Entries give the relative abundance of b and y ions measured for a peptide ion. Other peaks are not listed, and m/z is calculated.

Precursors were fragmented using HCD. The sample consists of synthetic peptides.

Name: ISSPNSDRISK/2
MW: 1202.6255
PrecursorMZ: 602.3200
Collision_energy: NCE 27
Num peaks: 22
147.11 55 y1
201.12 100 b2
234.14 70 y2
288.16 23 b3
347.23 14 y3
410.22 16 y7²⁺
429.21 11 b8²⁺
458.75 819 y8²⁺
502.26 999 y9²⁺
503.33 83 y4
529.27 14 b10²⁺
545.78 483 y10²⁺
618.36 23 y5
701.31 30 b7
705.39 65 y6
819.43 54 y7
857.41 33 b8
916.48 382 y8
970.50 53 b9
1003.52 183 y9
1057.53 63 b10
1090.55 146 y10

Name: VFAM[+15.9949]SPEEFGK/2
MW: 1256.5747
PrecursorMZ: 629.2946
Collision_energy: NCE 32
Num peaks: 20
147.11 97 y1
204.13 267 y2
247.14 887 b2
318.18 401 b3
351.20 383 y3
353.67 26 y6²⁺
397.19 13 y7²⁺
465.22 94 b4
470.71 117 y8²⁺
480.25 219 y4
506.23 117 y9²⁺
552.25 19 b5
579.76 147 y10²⁺
609.29 63 y5
706.34 904 y6
793.37 999 y7
907.39 14 b8
940.41 399 y8
1011.45 826 y9
1158.51 97 y10

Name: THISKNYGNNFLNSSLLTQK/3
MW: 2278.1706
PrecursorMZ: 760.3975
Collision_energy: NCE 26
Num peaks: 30
147.11 104 y1
239.11 918 b2
275.17 119 y2
352.20 338 b3
376.22 341 y3
439.23 86 b4
489.30 210 y4
508.25 86 b9²⁺
565.27 233 b10²⁺
567.32 22 b5
602.39 106 y5
638.81 429 b11²⁺
689.42 192 y6
695.35 237 b12²⁺
752.37 138 b13²⁺
776.45 364 y7
795.89 81 b14²⁺
839.40 45 b15²⁺
844.43 66 b7
890.49 999 y8
895.94 39 b16²⁺
901.45 95 b8
920.98 42 y16²⁺
964.50 433 y17²⁺
1003.01 30 b18²⁺
1003.58 744 y9
1015.50 137 b9
1021.04 876 y18²⁺
1129.54 70 b10
1150.65 176 y10

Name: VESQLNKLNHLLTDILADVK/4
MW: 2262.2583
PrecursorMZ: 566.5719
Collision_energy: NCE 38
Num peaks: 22
147.11 780 y1
229.12 529 b2
246.18 999 y2
273.17 25 y5²⁺
361.21 239 y3
413.24 98 y11³⁺
432.25 573 y4
444.21 31 b4
545.33 474 y5
582.31 146 b10²⁺
638.85 148 b11²⁺
658.41 139 y6
695.40 104 b12²⁺
745.92 43 b13²⁺
773.44 135 y7
799.43 46 b7
803.43 267 b14²⁺
853.99 48 y15²⁺
874.49 301 y8
987.57 252 y9
1026.56 39 b9
1100.66 39 y10

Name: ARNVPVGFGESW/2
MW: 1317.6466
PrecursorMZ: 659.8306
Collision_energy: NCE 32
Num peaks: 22
205.10 781 y1
228.15 42 b2
292.13 999 y2
342.19 172 b3
347.70 23 b7²⁺
421.17 60 y3
421.24 80 b8²⁺
441.26 649 b4
449.75 72 b9²⁺
478.19 111 y4
514.27 25 b10²⁺
538.31 40 b5
557.79 21 b11²⁺
625.26 33 y5
637.38 495 b6
682.28 77 y6
694.40 393 b7
841.47 484 b8
878.40 218 y8
898.49 323 b9
1027.53 992 b10
1114.56 439 b11

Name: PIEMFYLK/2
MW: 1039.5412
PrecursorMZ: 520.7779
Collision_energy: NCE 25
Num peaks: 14
147.11 89 y1
211.14 305 b2
260.20 53 y2
340.19 103 b3
423.26 42 y3
471.23 33 b4
472.25 16 y7²⁺
570.33 59 y4
618.30 47 b5
701.37 142 y5
781.36 77 b6
830.41 999 y6
894.44 28 b7
943.50 319 y7